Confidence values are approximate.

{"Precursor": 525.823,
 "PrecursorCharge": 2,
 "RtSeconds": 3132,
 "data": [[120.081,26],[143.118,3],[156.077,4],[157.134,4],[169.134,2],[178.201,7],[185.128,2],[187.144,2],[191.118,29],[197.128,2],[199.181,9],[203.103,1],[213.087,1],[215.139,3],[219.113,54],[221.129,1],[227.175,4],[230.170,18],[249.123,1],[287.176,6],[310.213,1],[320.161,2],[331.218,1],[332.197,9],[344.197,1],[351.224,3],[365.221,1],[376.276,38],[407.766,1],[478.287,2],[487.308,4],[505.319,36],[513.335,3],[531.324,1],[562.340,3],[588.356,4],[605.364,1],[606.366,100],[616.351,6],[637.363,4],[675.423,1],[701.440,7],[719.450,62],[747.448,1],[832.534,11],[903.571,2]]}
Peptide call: FAILTEK(tmt) [99%]
Modifications: a TMT 6/10/11-plex tag on K7
Elemental formula: C47[13C]4H84N9[15N]O13
Calculated mass: 1049.6324 Da
Share of listed intensity explained: 89%
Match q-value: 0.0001
Protein's organism: Mus musculus
Peak identities:
* 120.081 = imm. F
* 157.134 = internal AI-CO
* 185.128 = internal AI
* 187.144 = internal LT-CO
* 191.118 = a2
* 197.128 = internal LT-H2O
* 199.181 = internal IL-CO
* 215.139 = internal LT
* 219.113 = b2
* 227.175 = internal IL
* 230.170 = whole tag
* 332.197 = b3
* 351.224 = y4-H2O^2
* 376.276 = y1
* 407.766 = y5-H2O^2
* 487.308 = y2-H2O
* 505.319 = y2
* 588.356 = y3-H2O
* 606.366 = y3
* 701.440 = y4-H2O
* 719.450 = y4
* 832.534 = y5
* 903.571 = y6

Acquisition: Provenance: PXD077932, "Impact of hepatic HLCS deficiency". Sample organism: Mus musculus. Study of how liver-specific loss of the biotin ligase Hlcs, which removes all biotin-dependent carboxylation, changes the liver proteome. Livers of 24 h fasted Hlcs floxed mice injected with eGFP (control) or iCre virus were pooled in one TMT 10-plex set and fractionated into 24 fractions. Enzyme: trypsin. The instrument in this experiment was Orbitrap Fusion Lumos; ions were fragmented by HCD.